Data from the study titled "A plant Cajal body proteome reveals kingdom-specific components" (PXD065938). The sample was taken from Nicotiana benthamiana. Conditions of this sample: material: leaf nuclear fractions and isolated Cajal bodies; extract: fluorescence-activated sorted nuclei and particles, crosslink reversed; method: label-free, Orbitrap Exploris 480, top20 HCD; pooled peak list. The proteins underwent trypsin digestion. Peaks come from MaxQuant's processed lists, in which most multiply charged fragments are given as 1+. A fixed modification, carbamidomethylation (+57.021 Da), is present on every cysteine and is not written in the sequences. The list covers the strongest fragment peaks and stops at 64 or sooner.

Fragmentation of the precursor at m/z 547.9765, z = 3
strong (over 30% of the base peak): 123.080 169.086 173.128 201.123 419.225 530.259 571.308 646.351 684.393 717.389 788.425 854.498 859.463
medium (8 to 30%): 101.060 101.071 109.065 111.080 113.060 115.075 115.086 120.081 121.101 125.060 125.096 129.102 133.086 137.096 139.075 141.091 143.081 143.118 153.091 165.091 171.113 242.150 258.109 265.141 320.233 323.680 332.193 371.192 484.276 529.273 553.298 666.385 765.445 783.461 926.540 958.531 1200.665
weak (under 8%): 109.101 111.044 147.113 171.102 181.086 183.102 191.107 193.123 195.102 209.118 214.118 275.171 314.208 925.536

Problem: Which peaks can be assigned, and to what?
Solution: 147.113 y1 | 275.171 y2 | 332.193 y3 | 419.225 y4 | 646.351 y6 | 323.680 y6^2 | 717.389 y7 | 788.425 y8 | 859.463 y9 | 958.531 y10 | 1200.665 y12 | 201.123 b2 | 314.208 b3 | 571.308 b5 | 684.393 b6 | 783.461 b7 | 854.498 b8 | 925.536 b9 | 129.102 y1-18 | 529.273 y5-18 | 530.259 y5-17 | 265.141 y5-18^2 | 553.298 b5-18 | 666.385 b6-18 | 765.445 b7-18 | 173.128 a2 | 115.086 AA-28 internal | 143.081 AA internal | 143.118 VA-28 internal | 171.113 VA internal | 214.118 AAA internal | 242.150 LQ internal | 258.109 QE internal | 371.192 LQE internal | 484.276 LLQE internal | 101.071 immonium Q

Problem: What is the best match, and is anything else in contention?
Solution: SLLQELVAAAVQSGQK
Reliability: 99%
Other candidates: none